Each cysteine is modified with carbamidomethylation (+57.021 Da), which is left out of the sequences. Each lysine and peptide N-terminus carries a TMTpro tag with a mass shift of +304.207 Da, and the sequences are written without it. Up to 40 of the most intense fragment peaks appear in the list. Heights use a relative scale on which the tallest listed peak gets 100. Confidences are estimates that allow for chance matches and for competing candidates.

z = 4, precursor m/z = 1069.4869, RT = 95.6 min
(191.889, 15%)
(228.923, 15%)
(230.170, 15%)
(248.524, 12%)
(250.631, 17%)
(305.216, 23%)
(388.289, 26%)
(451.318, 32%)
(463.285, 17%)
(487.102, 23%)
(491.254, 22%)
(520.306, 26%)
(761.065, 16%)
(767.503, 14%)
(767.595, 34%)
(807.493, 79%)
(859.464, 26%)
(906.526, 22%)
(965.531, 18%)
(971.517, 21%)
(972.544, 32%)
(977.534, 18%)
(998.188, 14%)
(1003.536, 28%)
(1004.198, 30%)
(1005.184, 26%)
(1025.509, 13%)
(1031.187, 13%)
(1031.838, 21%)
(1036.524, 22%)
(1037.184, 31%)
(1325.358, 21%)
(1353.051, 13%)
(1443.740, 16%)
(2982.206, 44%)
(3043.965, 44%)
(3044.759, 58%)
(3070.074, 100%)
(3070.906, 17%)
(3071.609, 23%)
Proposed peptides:
1. GTGPGGQLQDLDCS[Phospho]S[Phospho]S[Phospho]DDEGATQNTKPSATK, probability 0.55
2. anything else, probability 0.45
Neutral mass: 4273.918 Da
Assigned peaks:
(191.889, 15%) (?)
(228.923, 15%) (?)
(230.170, 15%) (?)
(248.524, 12%) (?)
(250.631, 17%) (?)
(305.216, 23%) (intact tag)
(388.289, 26%) (?)
(451.318, 32%) (y1)
(463.285, 17%) (b2)
(487.102, 23%) (?)
(491.254, 22%) (?)
(520.306, 26%) (b3)
(761.065, 16%) (?)
(767.503, 14%) (?)
(767.595, 34%) (?)
(807.493, 79%) (y5)
(859.464, 26%) (b7)
(906.526, 22%) (y12²⁺)
(965.531, 18%) (?)
(971.517, 21%) (?)
(972.544, 32%) (b8)
(977.534, 18%) (?)
(998.188, 14%) (?)
(1003.536, 28%) (?)
(1004.198, 30%) (?)
(1005.184, 26%) (?)
(1025.509, 13%) (?)
(1031.187, 13%) (?)
(1031.838, 21%) (?)
(1036.524, 22%) (?)
(1037.184, 31%) (?)
(1325.358, 21%) (?)
(1353.051, 13%) (?)
(1443.740, 16%) (b12)
(2982.206, 44%) (?)
(3043.965, 44%) (?)
(3044.759, 58%) (?)
(3070.074, 100%) (?)
(3070.906, 17%) (?)
(3071.609, 23%) (?)

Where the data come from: Source species: Mus musculus. Conditions of this sample: material: whole brain; time: postnatal day 21; extract: phosphopeptide immunoaffinity enrichment. Digest: trypsin. Spectra were recorded on Orbitrap Fusion using HCD fragmentation.